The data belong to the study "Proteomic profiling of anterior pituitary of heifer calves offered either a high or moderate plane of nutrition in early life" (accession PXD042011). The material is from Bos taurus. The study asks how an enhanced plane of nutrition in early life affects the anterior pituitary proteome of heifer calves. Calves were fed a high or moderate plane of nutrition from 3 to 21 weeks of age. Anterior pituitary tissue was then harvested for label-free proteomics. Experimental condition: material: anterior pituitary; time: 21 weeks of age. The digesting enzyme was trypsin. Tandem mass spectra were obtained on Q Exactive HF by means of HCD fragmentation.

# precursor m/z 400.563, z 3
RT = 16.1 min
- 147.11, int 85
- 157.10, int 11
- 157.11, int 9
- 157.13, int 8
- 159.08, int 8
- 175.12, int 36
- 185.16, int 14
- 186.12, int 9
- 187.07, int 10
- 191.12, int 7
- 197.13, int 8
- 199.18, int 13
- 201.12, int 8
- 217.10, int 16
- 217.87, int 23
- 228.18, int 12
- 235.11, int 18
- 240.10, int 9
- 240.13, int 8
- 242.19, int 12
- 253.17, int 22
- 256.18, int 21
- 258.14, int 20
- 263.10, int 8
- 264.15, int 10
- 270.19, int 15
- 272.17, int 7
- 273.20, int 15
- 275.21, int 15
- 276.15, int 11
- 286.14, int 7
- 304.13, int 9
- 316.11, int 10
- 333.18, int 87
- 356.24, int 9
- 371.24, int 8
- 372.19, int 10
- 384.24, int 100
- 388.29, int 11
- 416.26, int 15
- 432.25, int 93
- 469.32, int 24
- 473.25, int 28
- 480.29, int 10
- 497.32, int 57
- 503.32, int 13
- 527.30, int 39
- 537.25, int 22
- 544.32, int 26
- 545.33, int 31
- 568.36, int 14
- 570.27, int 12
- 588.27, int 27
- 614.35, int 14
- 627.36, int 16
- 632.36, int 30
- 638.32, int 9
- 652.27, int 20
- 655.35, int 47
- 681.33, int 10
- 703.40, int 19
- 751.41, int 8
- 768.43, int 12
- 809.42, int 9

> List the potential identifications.
LREQQLVGEK
Conf.: firm, 99%

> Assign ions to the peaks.
147.11 → y1
276.15 → y2
333.18 → y3
432.25 → y4
545.33 → y5
270.19 → b2
527.30 → b4
264.15 → b4²⁺
655.35 → b5
768.43 → b6
258.14 → y2-H2O
253.17 → b2-NH3
191.12 → b3-H2O²⁺
638.32 → b5-NH3
751.41 → b6-NH3
371.24 → a3
627.36 → a5
Another precursor seems to contribute: RVQLAEDLKK [z=3] - b2 256.18, y2 275.21, b3 384.24, y3 388.29, b4 497.32, y4 503.32, b5 568.36, y5 632.36, y6 703.40